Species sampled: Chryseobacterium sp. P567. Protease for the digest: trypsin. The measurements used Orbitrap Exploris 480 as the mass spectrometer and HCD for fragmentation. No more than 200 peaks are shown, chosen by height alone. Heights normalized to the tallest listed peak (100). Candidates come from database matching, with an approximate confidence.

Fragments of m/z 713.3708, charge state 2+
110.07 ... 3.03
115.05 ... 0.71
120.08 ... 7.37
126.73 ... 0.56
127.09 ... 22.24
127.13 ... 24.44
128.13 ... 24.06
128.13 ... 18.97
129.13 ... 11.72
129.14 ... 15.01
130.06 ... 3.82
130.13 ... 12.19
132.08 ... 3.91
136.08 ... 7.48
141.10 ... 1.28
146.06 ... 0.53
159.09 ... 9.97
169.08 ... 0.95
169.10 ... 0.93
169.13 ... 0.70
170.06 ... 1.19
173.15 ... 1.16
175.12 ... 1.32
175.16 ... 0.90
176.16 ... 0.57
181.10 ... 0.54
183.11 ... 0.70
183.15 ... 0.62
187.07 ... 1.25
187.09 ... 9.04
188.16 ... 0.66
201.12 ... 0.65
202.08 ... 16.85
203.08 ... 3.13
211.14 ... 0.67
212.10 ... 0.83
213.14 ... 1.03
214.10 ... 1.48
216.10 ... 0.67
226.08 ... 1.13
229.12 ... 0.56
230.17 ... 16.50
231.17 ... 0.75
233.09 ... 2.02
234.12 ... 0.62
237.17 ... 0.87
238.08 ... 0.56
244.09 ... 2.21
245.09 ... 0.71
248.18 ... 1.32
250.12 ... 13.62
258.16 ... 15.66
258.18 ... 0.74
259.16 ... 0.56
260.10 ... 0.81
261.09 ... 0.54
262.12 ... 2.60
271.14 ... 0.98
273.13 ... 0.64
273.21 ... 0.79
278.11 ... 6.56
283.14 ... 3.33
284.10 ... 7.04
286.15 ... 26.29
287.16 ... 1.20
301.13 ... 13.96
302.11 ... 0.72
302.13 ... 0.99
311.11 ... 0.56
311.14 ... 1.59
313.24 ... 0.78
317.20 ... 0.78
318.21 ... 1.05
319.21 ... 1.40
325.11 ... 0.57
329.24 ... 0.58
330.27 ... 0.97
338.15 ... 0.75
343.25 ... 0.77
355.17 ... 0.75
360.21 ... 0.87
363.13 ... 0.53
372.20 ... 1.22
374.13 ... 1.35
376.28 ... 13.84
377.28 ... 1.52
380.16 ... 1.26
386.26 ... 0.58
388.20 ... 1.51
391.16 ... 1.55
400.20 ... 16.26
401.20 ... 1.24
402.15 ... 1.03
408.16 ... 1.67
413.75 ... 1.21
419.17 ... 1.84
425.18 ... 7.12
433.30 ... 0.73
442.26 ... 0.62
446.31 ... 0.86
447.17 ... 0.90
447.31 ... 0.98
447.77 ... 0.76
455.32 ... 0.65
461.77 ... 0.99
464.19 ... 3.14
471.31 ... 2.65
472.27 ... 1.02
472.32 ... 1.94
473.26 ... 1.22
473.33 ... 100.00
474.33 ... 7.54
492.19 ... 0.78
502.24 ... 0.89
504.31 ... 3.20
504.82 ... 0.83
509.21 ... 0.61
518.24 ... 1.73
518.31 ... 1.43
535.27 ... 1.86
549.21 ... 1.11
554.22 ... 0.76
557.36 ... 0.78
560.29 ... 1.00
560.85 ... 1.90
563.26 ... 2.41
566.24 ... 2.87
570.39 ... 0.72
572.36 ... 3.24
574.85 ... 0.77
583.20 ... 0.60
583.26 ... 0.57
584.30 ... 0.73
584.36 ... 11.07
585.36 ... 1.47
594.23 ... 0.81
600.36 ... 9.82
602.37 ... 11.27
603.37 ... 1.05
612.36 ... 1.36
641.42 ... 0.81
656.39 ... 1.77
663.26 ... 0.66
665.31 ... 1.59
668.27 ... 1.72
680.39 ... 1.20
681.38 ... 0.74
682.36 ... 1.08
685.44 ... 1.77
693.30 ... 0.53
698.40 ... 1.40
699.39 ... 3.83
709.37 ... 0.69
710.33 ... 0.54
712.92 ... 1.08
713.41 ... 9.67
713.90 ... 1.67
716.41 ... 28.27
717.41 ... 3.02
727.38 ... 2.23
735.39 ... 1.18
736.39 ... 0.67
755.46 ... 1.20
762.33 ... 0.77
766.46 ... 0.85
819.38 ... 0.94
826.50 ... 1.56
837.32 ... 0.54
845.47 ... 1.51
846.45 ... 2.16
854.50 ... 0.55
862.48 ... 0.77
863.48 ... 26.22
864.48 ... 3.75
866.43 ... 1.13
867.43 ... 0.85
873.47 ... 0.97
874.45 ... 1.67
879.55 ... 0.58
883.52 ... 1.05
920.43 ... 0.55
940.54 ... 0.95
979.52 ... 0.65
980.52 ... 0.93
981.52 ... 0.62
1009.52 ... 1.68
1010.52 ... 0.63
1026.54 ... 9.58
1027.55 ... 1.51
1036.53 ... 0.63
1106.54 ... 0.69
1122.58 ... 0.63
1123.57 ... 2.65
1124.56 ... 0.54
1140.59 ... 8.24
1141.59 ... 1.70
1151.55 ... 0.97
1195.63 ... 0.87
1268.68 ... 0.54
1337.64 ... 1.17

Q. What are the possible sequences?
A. VWNYFNEPK[TMT6plex]
Conf.: confident

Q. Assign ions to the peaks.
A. 120.08 is imm(F); 127.13 is tag reporter; 128.13 is tag reporter; 128.13 is tag reporter; 129.13 is tag reporter; 129.14 is tag reporter; 130.13 is tag reporter; 136.08 is imm(Y); 159.09 is imm(W); 216.10 is NE-CO internal; 226.08 is NE-H2O internal; 230.17 is intact tag; 231.17 is intact tag isotope; 234.12 is FN-CO internal; 244.09 is NE internal; 250.12 is NY-CO internal; 258.16 is a2; 259.16 is a2 isotope; 262.12 is FN internal; 273.13 is WN-CO internal; 278.11 is NY internal; 283.14 is YF-CO internal; 286.15 is b2; 287.16 is b2 isotope; 301.13 is WN internal; 302.13 is WN internal isotope; 311.14 is YF internal; 372.20 is a3; 376.28 is y1; 377.28 is y1 isotope; 391.16 is FNE internal; 400.20 is b3; 401.20 is b3 isotope; 425.18 is NYF internal; 455.32 is y2-H2O; 464.19 is WNY internal; 473.33 is y2; 474.33 is y2 isotope; 535.27 is a4; 554.22 is YFNE internal; 563.26 is b4; 584.36 is y3-H2O; 585.36 is y3-H2O isotope; 602.37 is y3; 603.37 is y3 isotope; 693.30 is b5-NH3; 698.40 is y4-H2O; 699.39 is y4-NH3; 710.33 is b5; 716.41 is y4; 717.41 is y4 isotope; 845.47 is y5-H2O; 846.45 is y5-NH3; 863.48 is y5; 864.48 is y5 isotope; 1009.52 is y6-NH3; 1010.52 is y6-NH3 isotope; 1026.54 is y6; 1027.55 is y6 isotope; 1122.58 is y7-H2O; 1123.57 is y7-NH3; 1124.56 is y7-NH3 isotope; 1140.59 is y7; 1141.59 is y7 isotope

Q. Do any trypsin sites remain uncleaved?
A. Zero missed sites.